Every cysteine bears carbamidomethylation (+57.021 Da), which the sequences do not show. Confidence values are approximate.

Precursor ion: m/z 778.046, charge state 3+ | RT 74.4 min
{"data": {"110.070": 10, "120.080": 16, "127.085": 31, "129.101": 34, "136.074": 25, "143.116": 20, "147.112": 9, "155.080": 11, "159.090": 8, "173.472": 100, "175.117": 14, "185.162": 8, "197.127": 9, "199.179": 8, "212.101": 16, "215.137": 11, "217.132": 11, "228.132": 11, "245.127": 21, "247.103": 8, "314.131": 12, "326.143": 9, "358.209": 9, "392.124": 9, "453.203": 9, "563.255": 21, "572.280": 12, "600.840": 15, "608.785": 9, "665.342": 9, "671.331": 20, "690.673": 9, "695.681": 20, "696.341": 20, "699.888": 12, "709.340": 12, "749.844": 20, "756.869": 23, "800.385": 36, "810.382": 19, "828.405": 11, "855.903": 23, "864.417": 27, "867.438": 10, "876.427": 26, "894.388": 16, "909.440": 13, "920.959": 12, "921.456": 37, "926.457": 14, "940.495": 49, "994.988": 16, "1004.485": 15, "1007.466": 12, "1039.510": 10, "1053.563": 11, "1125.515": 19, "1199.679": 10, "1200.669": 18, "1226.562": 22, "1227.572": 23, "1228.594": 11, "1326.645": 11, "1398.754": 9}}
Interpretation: GPGGGPGTPTDLVTSEVTHYSFR
Estimated probability: 99%
Chemical formula: C102H154N28O35 | Theoretical neutral mass: 2331.1131 Da | Intensity explained: 32% | Bonds covered: 13 of 22 | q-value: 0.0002 | Neutral mass: 2331.116 Da | Order taken from the database: G1-P2, P6-T8, P9-D11, S15-E16, Y20-F22
Marked peaks:
- 110.070: Imm-H
- 120.080: Imm-F
- 127.085: a2
- 136.074: Imm-Y
- 155.080: b2
- 175.117: y1
- 212.101: b3
- 314.131: internal PTD
- 326.143: b5
- 563.255: b8-18
- 572.280: y4
- 709.340: y5
- 810.382: y6
- 876.427: y15^2
- 894.388: b11
- 909.440: y7
- 994.988: y18-18^2
- 1007.466: b12
- 1125.515: y9
- 1226.562: y10
- 1227.572: y10+i

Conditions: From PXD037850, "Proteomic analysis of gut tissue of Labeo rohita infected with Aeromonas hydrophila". The sample originates from Labeo rohita. Experimental condition: material: intestine tissue; treatment: vehicle (PBS injection); time: 48 hours post infection. enzyme=trypsin. Setup: Orbitrap Fusion, HCD.